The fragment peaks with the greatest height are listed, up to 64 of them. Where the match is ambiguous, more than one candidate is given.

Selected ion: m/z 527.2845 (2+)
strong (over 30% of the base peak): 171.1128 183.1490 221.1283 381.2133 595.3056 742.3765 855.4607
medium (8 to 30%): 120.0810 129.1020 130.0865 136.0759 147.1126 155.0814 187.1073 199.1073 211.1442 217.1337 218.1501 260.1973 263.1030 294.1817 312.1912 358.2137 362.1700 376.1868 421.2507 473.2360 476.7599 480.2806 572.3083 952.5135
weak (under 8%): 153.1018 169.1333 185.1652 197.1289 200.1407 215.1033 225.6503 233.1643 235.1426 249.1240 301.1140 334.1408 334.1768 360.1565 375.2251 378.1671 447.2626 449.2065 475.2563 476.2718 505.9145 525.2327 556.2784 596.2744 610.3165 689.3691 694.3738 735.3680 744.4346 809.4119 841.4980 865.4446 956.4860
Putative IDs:
1. TPLFDVYAK	0.99
PTMs: none
Calculated mass: 1052.5542 Da
Intensity explained: 78%
Cleavages seen: 8 of 8
Observed mass: 1052.554 Da
Stretches of unproven order: none
Fragment ions: imm F = 120.0810; y1-18 = 129.1020; y1-17 = 130.0865; imm Y = 136.0759; y1 = 147.1126; a2 = 171.1128; int PL-28 = 183.1490; int DV-28 = 187.1073; b2 = 199.1073; y2-18 = 200.1407; int PL = 211.1442; int DV = 215.1033; y2 = 218.1501; int FD = 263.1030; b3-18 = 294.1817; b3 = 312.1912; int VYA = 334.1768; int PLF = 358.2137; int FDV = 362.1700; int LFD = 376.1868; int DVY = 378.1671; y3 = 381.2133; int PLFD = 473.2360; int LFDV = 475.2563; y8(2+) = 476.7599; y4 = 480.2806; int FDVY = 525.2327; b5-18 = 556.2784; int PLFDV = 572.3083; y5 = 595.3056; int PLFDVY = 735.3680; y6 = 742.3765; y7 = 855.4607; y8 = 952.5135

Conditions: For digestion, trypsin was used. Setup: Q Exactive HF, HCD.